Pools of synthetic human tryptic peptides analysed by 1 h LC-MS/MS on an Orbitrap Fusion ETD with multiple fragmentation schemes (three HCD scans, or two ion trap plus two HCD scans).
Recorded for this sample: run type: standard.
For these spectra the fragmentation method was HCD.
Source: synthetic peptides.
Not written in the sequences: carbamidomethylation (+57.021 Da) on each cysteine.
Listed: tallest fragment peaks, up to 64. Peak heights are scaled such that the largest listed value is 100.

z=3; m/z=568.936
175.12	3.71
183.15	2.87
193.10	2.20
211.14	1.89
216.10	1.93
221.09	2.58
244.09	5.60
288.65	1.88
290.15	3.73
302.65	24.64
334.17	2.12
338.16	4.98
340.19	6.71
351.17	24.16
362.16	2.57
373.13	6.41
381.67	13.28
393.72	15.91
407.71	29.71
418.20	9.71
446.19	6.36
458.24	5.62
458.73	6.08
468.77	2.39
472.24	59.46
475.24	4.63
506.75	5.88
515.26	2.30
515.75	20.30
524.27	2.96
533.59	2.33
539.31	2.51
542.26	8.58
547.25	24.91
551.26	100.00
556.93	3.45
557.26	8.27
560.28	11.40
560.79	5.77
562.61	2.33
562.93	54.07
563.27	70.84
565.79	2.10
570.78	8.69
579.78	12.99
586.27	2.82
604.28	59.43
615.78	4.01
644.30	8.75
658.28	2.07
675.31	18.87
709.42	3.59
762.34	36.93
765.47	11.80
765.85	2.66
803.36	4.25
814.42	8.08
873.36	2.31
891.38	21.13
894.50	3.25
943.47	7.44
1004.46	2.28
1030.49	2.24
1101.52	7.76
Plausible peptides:
* HSHLEPLESQEQDR [99%]
Mods: none; Monoisotopic mass: 1703.7863 Da; Explained intensity: 86%; Backbone bonds with an ion: 11 of 13; Stretches of unproven order: H1-H3
Labelled peaks:
ion	m/z
y1+	175.12
internal PL-CO	183.15
internal PL	211.14
internal SQ	216.10
internal QD	244.09
y2+	290.15
b5++	302.65
y5++	338.16
internal LEP	340.19
b6++	351.17
b3+	362.16
y6++	381.67
b7++	407.71
y3+	418.20
y7++	446.19
b8++	472.24
b4+	475.24
b9-H2O++	506.75
b9++	515.75
y9-H2O++	542.26
y4+	547.25
y9++	551.26
prec-H2O+++	562.93
prec-NH3+++	563.27
b10-H2O++	570.78
b10++	579.78
b5-H2O+	586.27
b5+	604.28
y10++	615.78
b11++	644.30
y5-NH3+	658.28
y5+	675.31
y6+	762.34
b13++	765.85
b7+	814.42
y7-H2O+	873.36
y7+	891.38
b8+	943.47
y8+	1004.46
b9+	1030.49
y9+	1101.52